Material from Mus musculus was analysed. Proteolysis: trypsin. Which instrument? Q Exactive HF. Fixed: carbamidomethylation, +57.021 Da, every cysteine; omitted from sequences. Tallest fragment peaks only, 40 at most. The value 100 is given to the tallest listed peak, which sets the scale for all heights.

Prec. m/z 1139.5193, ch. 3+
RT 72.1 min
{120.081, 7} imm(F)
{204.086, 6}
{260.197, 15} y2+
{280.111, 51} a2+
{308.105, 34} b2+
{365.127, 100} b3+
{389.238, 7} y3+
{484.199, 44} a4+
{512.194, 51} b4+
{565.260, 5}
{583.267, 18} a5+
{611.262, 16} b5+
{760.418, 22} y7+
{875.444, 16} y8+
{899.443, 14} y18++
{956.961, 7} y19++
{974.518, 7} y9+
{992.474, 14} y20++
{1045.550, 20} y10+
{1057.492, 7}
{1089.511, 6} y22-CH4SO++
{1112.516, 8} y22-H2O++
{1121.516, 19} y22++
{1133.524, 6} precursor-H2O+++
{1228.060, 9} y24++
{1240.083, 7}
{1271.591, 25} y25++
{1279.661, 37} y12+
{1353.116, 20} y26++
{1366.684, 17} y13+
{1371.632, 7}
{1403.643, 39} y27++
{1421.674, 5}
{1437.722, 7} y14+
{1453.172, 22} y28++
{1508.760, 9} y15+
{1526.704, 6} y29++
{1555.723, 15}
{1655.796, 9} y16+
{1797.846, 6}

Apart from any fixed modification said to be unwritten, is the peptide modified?
Yes. Modification list: oxidation on M17.

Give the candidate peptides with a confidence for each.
{"CFGFVTYSNVEEADAAM[+15.9949]AASPHAVDGNTVELK": 0.99}